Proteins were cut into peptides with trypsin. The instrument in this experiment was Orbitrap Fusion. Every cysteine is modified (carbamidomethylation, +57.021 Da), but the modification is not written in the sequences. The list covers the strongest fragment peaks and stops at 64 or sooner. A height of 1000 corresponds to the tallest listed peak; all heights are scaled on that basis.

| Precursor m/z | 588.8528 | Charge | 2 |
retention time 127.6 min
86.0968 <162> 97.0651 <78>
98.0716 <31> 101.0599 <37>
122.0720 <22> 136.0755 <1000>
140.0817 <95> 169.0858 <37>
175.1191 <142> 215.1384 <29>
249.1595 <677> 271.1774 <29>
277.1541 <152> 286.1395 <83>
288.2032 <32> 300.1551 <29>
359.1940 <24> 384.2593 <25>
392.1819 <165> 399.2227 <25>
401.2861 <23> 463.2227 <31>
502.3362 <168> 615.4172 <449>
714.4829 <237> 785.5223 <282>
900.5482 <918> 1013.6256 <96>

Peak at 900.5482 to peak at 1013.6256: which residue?
Observed difference: 113.0774. Matching residue: leucine or isoleucine (L/I). Residue mass: 113.0841.

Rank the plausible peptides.
YLDAVLTILR, probability 0.99

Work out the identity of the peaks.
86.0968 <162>[immonium L/I] 97.0651 <78>[?]
98.0716 <31>[?] 101.0599 <37>[?]
122.0720 <22>[?] 136.0755 <1000>[immonium Y]
140.0817 <95>[?] 169.0858 <37>[?]
175.1191 <142>[y1] 215.1384 <29>[int. LT]
249.1595 <677>[a2] 271.1774 <29>[y2-NH3]
277.1541 <152>[b2] 286.1395 <83>[int. DAV]
288.2032 <32>[y2] 300.1551 <29>[int. LDA]
359.1940 <24>[?] 384.2593 <25>[y3-NH3]
392.1819 <165>[b3] 399.2227 <25>[int. LDAV]
401.2861 <23>[y3] 463.2227 <31>[b4]
502.3362 <168>[y4] 615.4172 <449>[y5]
714.4829 <237>[y6] 785.5223 <282>[y7]
900.5482 <918>[y8] 1013.6256 <96>[y9]

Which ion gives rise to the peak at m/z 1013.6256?
m/z 1013.6256 is due to y9, that is, the last 9 residues (LDAVLTILR), charge 1+.

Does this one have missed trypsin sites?
Zero.

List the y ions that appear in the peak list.
y1, y2, y3, y4, y5, y6, y7, y8 and y9.